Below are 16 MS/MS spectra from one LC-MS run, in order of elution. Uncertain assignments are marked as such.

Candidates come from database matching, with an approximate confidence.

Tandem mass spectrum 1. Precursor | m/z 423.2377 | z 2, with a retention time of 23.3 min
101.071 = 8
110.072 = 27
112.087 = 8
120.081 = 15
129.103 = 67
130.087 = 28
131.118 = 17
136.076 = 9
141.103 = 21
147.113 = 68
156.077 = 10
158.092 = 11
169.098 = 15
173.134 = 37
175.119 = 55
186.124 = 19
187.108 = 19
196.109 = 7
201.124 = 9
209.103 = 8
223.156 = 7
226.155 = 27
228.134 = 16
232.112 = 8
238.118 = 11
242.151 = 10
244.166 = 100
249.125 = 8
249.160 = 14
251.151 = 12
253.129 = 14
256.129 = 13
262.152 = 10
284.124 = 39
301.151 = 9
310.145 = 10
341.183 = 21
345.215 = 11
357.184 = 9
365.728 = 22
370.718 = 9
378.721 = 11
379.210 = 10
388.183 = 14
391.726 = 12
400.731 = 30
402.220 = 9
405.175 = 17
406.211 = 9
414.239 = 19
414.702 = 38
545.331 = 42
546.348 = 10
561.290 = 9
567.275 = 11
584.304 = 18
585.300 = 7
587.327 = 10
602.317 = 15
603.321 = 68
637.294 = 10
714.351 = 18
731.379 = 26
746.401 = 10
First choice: IQNQVSR isolated at M+1
P(correct): 70%
Explained peaks: 101.071 (Imm-Q), 112.087 (Imm-R-17), 158.092 (y1-17), 175.119 (y1), 242.151 (b2), 262.152 (y2), 357.184 (y6-18^2), 603.321 (y5), 714.351 (y6-17), 731.379 (y6)

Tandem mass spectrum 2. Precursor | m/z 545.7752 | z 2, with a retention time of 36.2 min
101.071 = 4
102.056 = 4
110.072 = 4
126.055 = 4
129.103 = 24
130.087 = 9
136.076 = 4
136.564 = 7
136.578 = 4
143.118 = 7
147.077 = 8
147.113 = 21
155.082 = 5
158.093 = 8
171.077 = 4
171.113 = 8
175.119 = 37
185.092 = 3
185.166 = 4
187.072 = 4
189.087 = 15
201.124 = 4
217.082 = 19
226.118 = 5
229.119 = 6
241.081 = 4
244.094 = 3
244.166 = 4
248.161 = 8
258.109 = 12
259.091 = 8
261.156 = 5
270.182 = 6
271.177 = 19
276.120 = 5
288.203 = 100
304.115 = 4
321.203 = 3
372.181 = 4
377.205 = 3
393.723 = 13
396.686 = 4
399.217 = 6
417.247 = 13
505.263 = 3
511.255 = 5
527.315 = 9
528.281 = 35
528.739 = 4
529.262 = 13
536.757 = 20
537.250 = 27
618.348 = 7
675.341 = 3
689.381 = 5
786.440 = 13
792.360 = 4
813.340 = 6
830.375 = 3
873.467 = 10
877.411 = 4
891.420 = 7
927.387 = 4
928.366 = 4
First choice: SESPALQTEK isolated at M+1
P(correct): 99%
Explained peaks: 101.071 (Imm-Q), 102.056 (Imm-E), 129.103 (y1-18), 130.087 (y1-17), 147.113 (y1), 189.087 (a2), 217.082 (b2), 276.120 (a3), 304.115 (b3), 377.205 (y3), 393.723 (y7^2), 505.263 (y4), 536.757 (precursor-17^2), 618.348 (y5), 689.381 (y6), 786.440 (y7), 873.467 (y8)

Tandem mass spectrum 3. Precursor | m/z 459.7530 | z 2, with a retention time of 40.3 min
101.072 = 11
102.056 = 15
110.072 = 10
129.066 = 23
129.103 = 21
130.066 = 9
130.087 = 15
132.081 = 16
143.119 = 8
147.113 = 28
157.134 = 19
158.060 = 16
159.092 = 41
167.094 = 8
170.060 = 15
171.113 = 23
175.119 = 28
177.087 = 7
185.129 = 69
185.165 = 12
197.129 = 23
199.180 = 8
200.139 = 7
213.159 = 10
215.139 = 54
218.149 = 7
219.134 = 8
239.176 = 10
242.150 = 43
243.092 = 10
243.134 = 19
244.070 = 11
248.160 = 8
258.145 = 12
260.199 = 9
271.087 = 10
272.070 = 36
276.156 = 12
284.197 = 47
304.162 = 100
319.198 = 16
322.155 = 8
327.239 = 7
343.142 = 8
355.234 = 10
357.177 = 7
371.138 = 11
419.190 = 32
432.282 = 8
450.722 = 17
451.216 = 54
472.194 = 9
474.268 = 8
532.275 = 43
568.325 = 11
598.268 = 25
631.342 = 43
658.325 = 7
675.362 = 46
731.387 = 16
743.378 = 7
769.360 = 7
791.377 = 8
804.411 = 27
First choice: LENEIATK isolated at M+1
P(correct): 75%
Alternative assignments: LENELATK isolated at M+1, probability 25%
Mass alone cannot separate the I and L versions.
Explained peaks (best match): 102.056 (Imm-E), 129.103 (y1-18), 130.087 (y1-17), 147.113 (y1), 215.139 (a2), 243.134 (b2), 248.160 (y2), 319.198 (y3), 357.177 (b3), 432.282 (y4), 675.362 (y6), 804.411 (y7)

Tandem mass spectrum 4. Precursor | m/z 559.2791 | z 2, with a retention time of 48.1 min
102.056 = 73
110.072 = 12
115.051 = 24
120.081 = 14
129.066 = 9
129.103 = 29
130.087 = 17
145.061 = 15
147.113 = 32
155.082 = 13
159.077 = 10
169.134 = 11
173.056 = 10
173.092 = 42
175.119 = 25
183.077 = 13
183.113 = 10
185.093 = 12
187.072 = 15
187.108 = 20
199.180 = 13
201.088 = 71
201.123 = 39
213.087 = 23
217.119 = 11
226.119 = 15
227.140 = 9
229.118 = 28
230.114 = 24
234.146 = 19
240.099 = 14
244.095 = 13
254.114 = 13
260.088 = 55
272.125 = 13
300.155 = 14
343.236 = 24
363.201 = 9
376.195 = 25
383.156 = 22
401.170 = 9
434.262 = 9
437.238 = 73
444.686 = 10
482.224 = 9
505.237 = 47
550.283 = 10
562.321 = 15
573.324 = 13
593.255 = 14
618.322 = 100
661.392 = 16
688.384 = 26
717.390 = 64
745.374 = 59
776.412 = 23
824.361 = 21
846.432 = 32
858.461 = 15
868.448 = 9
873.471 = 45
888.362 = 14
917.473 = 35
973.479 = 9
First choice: EAAEVLQ(deam)SNR
P(correct): 95%
Explained peaks: 102.056 (a1), 173.092 (a2), 175.119 (y1), 183.077 (b2-18), 201.088 (b2), 254.114 (b3-18), 272.125 (b3), 300.155 (AEV internal), 376.195 (y3), 383.156 (b4-18), 401.170 (b4), 482.224 (b5-18), 505.237 (y4), 618.322 (y5), 717.390 (y6), 846.432 (y7), 917.473 (y8)

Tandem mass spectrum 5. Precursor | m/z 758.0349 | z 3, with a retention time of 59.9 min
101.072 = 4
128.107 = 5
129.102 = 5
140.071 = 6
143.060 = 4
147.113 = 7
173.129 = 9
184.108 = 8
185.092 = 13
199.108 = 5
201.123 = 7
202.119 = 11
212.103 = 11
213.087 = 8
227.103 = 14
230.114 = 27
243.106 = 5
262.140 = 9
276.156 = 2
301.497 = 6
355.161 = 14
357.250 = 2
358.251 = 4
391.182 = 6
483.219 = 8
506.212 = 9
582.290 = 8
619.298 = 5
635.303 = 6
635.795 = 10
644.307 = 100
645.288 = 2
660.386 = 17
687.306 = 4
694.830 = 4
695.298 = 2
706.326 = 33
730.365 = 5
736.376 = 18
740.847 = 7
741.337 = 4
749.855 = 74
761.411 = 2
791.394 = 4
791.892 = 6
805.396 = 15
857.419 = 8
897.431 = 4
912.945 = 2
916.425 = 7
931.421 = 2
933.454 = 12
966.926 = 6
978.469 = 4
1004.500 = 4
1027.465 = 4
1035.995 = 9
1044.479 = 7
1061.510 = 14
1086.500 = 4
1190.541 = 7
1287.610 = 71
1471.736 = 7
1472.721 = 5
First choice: VTDNQNQPELQNESLREEK isolated at M+1
P(correct): 90%
Explained peaks: 101.072 (Imm-Q), 129.102 (y1-18), 147.113 (y1), 173.129 (a2), 201.123 (b2), 276.156 (y2), 736.376 (y12^2), 761.411 (y6), 791.394 (y13-18^2), 791.892 (y13-17^2), 857.419 (y14^2), 912.945 (y15-17^2), 978.469 (y16^2), 1004.500 (y8), 1027.465 (y17-17^2), 1035.995 (y17^2), 1086.500 (y18^2), 1471.736 (y12)

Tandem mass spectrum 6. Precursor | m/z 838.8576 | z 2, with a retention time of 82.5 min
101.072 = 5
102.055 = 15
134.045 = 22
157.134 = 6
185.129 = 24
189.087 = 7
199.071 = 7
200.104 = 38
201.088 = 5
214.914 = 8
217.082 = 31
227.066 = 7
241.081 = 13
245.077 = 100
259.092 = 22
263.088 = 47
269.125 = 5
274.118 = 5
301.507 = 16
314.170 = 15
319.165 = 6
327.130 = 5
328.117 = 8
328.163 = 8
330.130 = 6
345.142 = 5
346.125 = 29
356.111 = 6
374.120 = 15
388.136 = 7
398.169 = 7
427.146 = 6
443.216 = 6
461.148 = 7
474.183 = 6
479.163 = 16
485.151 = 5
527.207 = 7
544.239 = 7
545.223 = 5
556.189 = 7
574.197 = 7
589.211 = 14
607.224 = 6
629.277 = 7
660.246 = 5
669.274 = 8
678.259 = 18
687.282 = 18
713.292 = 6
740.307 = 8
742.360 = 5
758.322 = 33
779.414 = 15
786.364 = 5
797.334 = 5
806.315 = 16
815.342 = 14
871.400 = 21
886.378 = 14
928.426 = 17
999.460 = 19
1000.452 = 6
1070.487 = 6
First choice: LAEEEDALGAAQSEED
P(correct): 99%
Explained peaks: 101.072 (Imm-Q), 102.055 (Imm-E), 134.045 (y1), 157.134 (a2), 185.129 (b2), 189.087 (SE-28 internal), 199.071 (SE-18 internal), 200.104 (AQ internal), 201.088 (AE internal), 217.082 (SE internal), 241.081 (EE-18 internal), 245.077 (y2-18), 259.092 (EE internal), 263.088 (y2), 314.170 (b3), 327.130 (QSE-18 internal), 328.163 (GAAQ internal), 330.130 (AEE internal), 345.142 (QSE internal), 346.125 (SEE internal), 374.120 (y3-18), 388.136 (EEE internal), 443.216 (b4), 461.148 (y4-18), 474.183 (QSEE internal), 479.163 (y4), 589.211 (y5-18), 607.224 (y5), 660.246 (y6-18), 669.274 (b6-18), 678.259 (y6), 687.282 (b6), 740.307 (b7-18), 758.322 (b7), 806.315 (y8), 871.400 (b8), 928.426 (b9), 999.460 (b10)

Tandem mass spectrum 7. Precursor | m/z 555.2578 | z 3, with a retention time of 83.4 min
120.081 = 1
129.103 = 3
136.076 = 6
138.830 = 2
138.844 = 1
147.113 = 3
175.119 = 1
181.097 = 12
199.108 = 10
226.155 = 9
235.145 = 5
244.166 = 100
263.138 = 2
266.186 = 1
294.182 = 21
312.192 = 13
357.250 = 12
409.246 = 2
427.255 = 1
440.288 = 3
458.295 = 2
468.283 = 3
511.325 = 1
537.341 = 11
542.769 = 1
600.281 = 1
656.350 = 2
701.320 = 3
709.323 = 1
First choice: YVAMDFSGHGLSSHR
P(correct): 85%
Explained peaks: 120.081 (Imm-F), 136.076 (Imm-Y), 175.119 (y1), 235.145 (a2), 263.138 (b2), 542.769 (y10^2), 600.281 (y11^2), 656.350 (y6), 701.320 (y13^2)

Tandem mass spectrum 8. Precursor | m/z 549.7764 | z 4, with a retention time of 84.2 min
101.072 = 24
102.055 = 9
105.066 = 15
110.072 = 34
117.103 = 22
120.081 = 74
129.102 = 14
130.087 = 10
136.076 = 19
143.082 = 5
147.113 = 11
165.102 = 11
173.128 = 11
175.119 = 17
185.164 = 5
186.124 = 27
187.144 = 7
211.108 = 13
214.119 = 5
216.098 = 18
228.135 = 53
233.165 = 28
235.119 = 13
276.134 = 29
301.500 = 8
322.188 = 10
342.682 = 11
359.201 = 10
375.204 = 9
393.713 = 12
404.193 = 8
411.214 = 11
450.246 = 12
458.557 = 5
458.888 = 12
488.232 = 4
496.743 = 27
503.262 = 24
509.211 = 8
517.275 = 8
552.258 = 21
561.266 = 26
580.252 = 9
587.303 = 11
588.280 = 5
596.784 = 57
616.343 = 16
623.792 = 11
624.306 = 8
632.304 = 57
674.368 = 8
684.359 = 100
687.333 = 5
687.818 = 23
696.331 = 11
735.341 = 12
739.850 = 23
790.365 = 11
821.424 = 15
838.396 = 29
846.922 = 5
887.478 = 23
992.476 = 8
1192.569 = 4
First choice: VQFQLTSQAAEGNHPHQFR isolated at M+1
P(correct): 99%
Explained peaks: 101.072 (Imm-Q), 102.055 (Imm-E), 110.072 (Imm-H), 120.081 (Imm-F), 143.082 (AA internal), 175.119 (y1), 211.108 (b2-17), 216.098 (SQ internal), 228.135 (b2), 235.119 (HP internal), 276.134 (QF internal), 322.188 (y2), 342.682 (y5^2), 375.204 (b3), 404.193 (QFQ internal), 411.214 (y6^2), 450.246 (y3), 488.232 (y8-17^2), 496.743 (y8^2), 503.262 (b4), 517.275 (QFQL internal), 552.258 (y9-18^2), 561.266 (y9^2), 587.303 (y4), 588.280 (y10-17^2), 596.784 (y10^2), 616.343 (b5), 623.792 (y11-17^2), 632.304 (y11^2), 684.359 (y5), 687.333 (y12-18^2), 687.818 (y12-17^2), 696.331 (y12^2), 739.850 (y13^2), 790.365 (y14^2), 821.424 (y6), 838.396 (y15-17^2), 846.922 (y15^2), 992.476 (y8), 1192.569 (y10)

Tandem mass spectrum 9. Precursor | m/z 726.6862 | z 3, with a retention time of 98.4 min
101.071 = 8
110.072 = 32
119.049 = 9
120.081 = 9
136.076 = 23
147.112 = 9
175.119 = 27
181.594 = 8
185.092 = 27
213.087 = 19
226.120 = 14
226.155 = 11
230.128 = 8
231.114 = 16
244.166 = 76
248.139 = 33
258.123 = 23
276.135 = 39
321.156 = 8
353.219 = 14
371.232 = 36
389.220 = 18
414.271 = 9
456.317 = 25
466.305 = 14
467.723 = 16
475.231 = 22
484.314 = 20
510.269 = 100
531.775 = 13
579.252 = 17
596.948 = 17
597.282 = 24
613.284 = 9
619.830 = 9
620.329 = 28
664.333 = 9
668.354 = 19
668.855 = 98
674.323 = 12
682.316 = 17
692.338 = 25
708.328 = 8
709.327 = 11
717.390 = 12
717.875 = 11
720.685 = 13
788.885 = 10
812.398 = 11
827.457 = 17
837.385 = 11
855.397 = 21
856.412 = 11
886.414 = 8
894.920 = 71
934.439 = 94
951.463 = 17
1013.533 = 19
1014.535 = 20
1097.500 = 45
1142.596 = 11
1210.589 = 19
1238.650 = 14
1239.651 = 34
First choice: QFIPDTQHLYPSSSHYTR isolated at M+1
P(correct): 99%
Explained peaks: 101.071 (a1), 110.072 (Imm-H), 120.081 (Imm-F), 136.076 (Imm-Y), 175.119 (y1), 185.092 (PS internal), 213.087 (PD internal), 248.139 (a2), 258.123 (b2-18), 276.135 (b2), 389.220 (b3), 467.723 (y8^2), 475.231 (b8-18^2), 531.775 (b9-18^2), 579.252 (PDTQH internal), 596.948 (y15^3), 597.282 (y10-17^2), 674.323 (y11^2), 692.338 (PDTQHL internal), 720.685 (precursor-17^3), 788.885 (y13^2), 812.398 (b7-18), 837.385 (y7), 886.414 (y15-17^2), 894.920 (y15^2), 934.439 (y8), 1097.500 (y9), 1210.589 (y10)

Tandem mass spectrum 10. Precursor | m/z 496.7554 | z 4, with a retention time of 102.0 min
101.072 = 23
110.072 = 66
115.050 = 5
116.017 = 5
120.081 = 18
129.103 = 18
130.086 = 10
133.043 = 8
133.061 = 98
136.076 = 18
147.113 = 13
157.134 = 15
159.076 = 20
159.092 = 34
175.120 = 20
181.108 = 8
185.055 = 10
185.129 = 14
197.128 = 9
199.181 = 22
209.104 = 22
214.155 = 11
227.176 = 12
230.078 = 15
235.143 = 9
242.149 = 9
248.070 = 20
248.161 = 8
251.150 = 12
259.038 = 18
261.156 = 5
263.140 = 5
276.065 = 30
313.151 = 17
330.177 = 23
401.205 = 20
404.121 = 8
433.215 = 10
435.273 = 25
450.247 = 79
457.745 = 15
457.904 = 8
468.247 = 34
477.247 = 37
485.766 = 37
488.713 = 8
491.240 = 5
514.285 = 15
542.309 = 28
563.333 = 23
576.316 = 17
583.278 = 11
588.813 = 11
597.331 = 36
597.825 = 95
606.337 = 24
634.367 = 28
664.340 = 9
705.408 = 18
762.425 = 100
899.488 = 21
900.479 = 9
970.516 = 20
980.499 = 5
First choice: IHQDGIHILINM(ox)N(deam)GYTK
P(correct): 80%
Explained peaks: 101.072 (Imm-Q), 110.072 (Imm-H), 129.103 (y1-18), 130.086 (y1-17), 136.076 (Imm-Y), 147.113 (y1), 248.161 (y2), 251.150 (b2), 401.205 (b7^2), 457.745 (b8^2), 468.247 (y4), 514.285 (b9^2), 583.278 (y5), 664.340 (b6)

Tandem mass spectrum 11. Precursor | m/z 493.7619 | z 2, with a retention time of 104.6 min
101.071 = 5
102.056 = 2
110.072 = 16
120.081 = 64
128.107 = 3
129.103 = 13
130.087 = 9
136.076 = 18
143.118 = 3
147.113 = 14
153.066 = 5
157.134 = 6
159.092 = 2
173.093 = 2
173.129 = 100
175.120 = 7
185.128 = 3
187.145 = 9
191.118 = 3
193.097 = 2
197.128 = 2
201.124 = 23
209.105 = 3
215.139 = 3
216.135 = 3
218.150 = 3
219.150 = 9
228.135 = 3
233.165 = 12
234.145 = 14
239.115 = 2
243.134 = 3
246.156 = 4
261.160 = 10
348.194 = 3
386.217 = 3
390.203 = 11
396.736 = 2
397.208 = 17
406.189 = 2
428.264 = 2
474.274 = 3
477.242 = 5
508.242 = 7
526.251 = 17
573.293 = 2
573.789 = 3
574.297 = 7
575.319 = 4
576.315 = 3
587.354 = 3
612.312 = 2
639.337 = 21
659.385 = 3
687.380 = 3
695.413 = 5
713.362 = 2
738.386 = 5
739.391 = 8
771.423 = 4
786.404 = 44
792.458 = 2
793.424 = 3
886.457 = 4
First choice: SLFLEYSK
P(correct): 99%
Explained peaks: 102.056 (Imm-E), 120.081 (Imm-F), 129.103 (y1-18), 130.087 (y1-17), 136.076 (Imm-Y), 147.113 (y1), 173.129 (a2), 201.124 (b2), 215.139 (LE-28 internal), 216.135 (y2-18), 233.165 (LF-28 internal), 234.145 (y2), 243.134 (LE internal), 261.160 (LF internal), 348.194 (b3), 390.203 (FLE internal), 397.208 (y3), 508.242 (y4-18), 526.251 (y4), 639.337 (y5), 786.404 (y6)

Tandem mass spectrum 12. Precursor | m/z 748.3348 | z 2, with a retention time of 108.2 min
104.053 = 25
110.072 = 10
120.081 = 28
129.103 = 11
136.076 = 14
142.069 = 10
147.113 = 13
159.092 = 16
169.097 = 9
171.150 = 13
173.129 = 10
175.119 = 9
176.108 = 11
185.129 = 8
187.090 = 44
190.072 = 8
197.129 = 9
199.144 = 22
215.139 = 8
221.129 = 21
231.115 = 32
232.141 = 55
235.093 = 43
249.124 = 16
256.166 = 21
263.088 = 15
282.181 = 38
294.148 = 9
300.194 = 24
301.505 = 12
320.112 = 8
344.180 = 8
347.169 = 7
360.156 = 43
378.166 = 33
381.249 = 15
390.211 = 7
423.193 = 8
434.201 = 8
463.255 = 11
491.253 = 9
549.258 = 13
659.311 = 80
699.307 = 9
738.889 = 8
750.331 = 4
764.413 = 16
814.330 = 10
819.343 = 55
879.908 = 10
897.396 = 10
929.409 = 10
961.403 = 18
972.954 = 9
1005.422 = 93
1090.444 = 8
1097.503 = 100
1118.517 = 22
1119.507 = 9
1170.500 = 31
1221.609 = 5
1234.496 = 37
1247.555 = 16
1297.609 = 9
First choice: FTEIWC(cam)PQSN(deam)GR
P(correct): 99%
Explained peaks: 120.081 (Imm-F), 159.092 (Imm-W), 175.119 (y1), 221.129 (a2), 231.115 (b2-18), 232.141 (y2), 249.124 (b2), 344.180 (TEI internal), 347.169 (y3), 360.156 (b3-18), 378.166 (b3), 434.201 (y4), 463.255 (a4), 491.253 (b4), 659.311 (y6), 819.343 (y7), 1005.422 (y8), 1118.517 (y9), 1247.555 (y10)

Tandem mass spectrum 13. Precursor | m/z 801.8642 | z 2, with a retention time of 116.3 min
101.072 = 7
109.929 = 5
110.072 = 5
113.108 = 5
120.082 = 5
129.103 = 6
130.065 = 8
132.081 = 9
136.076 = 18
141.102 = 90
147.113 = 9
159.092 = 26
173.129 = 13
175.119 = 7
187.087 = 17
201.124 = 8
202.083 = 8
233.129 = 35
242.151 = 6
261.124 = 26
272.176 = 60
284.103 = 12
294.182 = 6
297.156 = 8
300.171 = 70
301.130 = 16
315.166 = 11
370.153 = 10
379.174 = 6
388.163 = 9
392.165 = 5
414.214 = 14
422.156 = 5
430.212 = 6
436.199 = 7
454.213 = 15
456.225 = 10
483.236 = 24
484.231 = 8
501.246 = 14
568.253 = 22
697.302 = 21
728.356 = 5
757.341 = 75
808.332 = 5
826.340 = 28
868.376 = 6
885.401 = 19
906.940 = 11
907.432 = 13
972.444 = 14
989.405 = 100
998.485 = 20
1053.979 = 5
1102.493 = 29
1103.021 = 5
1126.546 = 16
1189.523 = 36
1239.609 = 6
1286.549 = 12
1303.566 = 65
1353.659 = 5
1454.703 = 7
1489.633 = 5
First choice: IWNSIYEENC(cam)FK
P(correct): 99%
Explained peaks: 120.082 (Imm-F), 129.103 (y1-18), 136.076 (Imm-Y), 147.113 (y1), 159.092 (Imm-W), 173.129 (SI-28 internal), 201.124 (SI internal), 202.083 (NS internal), 272.176 (a2), 294.182 (y2), 297.156 (NSI-18 internal), 300.171 (b2), 301.130 (WN internal), 315.166 (NSI internal), 370.153 (WNS-18 internal), 388.163 (WNS internal), 414.214 (b3), 422.156 (YEE internal), 436.199 (y3-18), 454.213 (y3), 483.236 (b4-18), 501.246 (b4), 568.253 (y4), 697.302 (y5), 808.332 (y6-18), 826.340 (y6), 989.405 (y7), 1102.493 (y8), 1189.523 (y9), 1286.549 (y10-17), 1303.566 (y10), 1489.633 (y11)

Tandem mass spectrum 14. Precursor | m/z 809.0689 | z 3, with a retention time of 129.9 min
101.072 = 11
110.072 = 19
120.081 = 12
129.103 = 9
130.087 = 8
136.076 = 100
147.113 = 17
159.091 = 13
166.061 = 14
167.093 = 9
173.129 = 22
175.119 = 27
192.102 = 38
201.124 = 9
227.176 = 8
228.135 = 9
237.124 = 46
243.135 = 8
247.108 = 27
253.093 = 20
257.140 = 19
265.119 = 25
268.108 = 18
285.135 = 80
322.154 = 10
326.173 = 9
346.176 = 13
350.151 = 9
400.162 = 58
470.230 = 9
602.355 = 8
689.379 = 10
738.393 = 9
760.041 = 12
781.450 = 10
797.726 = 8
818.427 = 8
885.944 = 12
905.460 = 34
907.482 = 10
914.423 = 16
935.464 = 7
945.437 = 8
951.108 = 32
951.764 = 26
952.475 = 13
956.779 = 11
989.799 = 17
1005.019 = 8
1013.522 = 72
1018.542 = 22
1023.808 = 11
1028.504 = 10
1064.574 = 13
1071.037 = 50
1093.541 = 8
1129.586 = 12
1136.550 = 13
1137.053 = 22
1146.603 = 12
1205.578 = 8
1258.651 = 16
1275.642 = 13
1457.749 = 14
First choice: FHDPDSAVVAQH(cam)LTNTVFVDR
P(correct): 40%
Explained peaks: 101.072 (Imm-Q), 110.072 (Imm-H), 120.081 (Imm-F), 175.119 (y1), 257.140 (a2), 285.135 (b2), 400.162 (b3), 760.041 (y20^3), 907.482 (y16^2), 1013.522 (y18^2), 1064.574 (y9), 1071.037 (y19^2), 1258.651 (y10), 1457.749 (y12)

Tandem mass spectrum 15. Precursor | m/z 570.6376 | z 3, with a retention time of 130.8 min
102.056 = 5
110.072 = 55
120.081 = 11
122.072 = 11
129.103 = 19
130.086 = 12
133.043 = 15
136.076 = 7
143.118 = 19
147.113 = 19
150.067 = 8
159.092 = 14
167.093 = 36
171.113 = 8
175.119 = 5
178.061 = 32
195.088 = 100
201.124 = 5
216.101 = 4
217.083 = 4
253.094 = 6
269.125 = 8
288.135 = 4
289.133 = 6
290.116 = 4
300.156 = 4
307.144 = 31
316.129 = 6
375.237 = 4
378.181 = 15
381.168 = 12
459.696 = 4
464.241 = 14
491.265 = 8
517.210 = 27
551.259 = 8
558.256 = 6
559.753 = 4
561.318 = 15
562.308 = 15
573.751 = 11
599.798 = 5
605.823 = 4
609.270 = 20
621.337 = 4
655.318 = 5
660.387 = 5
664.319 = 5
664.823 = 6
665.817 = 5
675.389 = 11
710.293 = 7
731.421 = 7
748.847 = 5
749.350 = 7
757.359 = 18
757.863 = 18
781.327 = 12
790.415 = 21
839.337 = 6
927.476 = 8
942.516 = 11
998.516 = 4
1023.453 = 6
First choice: AVSELPGNPNAVWTVR
P(correct): 90%
Explained peaks: 102.056 (Imm-E), 143.118 (a2), 159.092 (Imm-W), 171.113 (b2), 175.119 (y1), 375.237 (y3), 561.318 (y4), 605.823 (y11^2), 660.387 (y5), 731.421 (y6), 942.516 (y8)

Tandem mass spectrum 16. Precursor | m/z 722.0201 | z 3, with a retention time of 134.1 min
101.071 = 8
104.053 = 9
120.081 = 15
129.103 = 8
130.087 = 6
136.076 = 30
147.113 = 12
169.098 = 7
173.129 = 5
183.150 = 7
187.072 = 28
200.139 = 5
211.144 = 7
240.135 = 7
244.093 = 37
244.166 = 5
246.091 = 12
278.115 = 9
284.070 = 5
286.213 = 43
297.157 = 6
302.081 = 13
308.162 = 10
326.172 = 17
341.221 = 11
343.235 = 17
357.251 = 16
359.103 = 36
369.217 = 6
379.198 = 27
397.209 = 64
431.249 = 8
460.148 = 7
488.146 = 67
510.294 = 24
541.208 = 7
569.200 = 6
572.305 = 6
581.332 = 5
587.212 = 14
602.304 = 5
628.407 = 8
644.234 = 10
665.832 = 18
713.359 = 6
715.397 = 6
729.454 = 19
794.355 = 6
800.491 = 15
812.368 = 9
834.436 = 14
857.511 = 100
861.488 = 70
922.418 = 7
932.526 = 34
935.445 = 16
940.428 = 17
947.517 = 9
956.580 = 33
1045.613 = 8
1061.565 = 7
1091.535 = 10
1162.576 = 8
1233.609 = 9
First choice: (cam)-EGAAHAFAQYNLDQFTPVK
P(correct): 30%
Alternative assignments: EGAAH(cam)AFAQYNLDQFTPVK, probability 5%
The peaks do not settle the modification site.
Explained peaks (best match): 101.071 (Imm-Q), 120.081 (Imm-F), 129.103 (y1-18), 130.087 (y1-17), 136.076 (Imm-Y), 147.113 (y1), 187.072 (b1), 244.093 (b2), 343.235 (y3), 794.355 (b8-18), 812.368 (b8), 834.436 (y7), 922.418 (b9-18), 940.428 (b9), 947.517 (y8), 1061.565 (y9)

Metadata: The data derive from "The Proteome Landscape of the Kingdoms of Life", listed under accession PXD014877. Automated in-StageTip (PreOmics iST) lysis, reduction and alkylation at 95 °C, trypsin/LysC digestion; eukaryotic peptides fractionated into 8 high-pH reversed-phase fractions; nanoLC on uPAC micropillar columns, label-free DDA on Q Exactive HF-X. The sample: organism: Gallus gallus; fraction: high-pH fraction 7. Digestion: trypsin. Ions fragmented via HCD.